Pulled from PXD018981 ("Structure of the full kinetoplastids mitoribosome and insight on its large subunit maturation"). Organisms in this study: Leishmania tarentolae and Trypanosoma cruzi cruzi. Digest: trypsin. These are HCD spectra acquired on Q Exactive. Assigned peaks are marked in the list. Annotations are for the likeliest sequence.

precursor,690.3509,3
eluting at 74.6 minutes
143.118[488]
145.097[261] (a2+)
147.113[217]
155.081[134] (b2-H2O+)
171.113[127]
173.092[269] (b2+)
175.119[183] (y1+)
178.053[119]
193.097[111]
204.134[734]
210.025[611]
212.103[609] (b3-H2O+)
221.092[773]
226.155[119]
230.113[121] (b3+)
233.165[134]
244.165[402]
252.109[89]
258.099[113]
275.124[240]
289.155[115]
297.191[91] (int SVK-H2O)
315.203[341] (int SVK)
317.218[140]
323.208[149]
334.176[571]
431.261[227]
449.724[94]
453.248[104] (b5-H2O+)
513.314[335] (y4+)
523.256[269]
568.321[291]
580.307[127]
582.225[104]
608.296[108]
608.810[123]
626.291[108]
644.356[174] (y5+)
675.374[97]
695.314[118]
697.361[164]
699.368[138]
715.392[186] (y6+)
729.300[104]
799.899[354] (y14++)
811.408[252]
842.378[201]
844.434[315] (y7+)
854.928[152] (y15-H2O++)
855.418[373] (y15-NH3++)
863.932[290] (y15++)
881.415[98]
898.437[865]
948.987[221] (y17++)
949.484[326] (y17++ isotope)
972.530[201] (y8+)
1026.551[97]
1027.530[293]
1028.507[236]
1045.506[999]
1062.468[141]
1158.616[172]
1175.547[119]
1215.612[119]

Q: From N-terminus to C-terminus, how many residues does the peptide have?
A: Peptide length = 19 residues.

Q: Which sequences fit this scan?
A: ATGIQSDTHSVKEAMPQLR [almost certain]
Probable second peptide in the scan: YGIFSNEHNIGK/2 at m/z 689.84, with y1+ 147.113, y2+ 204.134, b2+ 221.092, y3+ 317.218, b3+ 334.176, y4+ 431.261, y5+ 568.321, y6+ 697.361, y7+ 811.408, y8+ 898.437, y9+ 1045.506, b9+ 1062.468, b10+ 1175.547, y11+ 1215.612